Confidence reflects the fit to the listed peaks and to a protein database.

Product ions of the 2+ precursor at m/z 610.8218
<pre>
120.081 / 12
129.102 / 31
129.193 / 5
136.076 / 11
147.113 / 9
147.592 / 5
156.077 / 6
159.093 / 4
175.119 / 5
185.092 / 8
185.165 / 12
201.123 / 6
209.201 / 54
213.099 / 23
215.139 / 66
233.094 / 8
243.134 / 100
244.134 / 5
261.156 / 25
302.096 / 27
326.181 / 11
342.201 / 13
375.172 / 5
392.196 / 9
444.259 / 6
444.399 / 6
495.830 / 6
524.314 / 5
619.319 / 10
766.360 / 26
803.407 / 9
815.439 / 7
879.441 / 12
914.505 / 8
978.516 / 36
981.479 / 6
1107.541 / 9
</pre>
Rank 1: IEVIM[Oxidation]NLMNK [99%]
PTMs: oxidation on M5; Molecular formula: C52H93N13O16S2; Theoretical neutral mass: 1219.6305 Da; Bonds covered: 8 of 9; Protein: UPF0342 protein BSQ49_03390 (BSQ49_03390, A0A3Q8CCN0); Location: 78-87; Organism: Liquorilactobacillus hordei; Observed mass: 1219.629 Da
Annotation: [(147.113, "y1"), (261.156, "y2"), (392.196, "y3"), (619.319, "y5"), (766.360, "y6"), (879.441, "y7"), (978.516, "y8"), (1107.541, "y9"), (243.134, "b2"), (342.201, "b3"), (129.102, "y1-H2O"), (244.134, "y2-NH3"), (375.172, "y3-NH3"), (815.439, "y7-CH4SO"), (215.139, "a2")]

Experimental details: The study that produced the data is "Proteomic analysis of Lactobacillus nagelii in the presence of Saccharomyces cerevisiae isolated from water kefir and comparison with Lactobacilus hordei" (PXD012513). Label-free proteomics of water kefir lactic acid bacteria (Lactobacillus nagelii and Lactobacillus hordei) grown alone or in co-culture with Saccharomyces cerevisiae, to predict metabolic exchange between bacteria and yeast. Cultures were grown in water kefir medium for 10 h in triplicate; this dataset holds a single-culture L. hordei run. Sample conditions: organism: Liquorilactobacillus hordei; strain: TMW 1.1822; material: whole culture cells; treatment: none (single culture); time: 10 hour; medium: water kefir medium. Proteins were subjected to digestion with trypsin. Instrument: Q Exactive HF; fragmentation: HCD.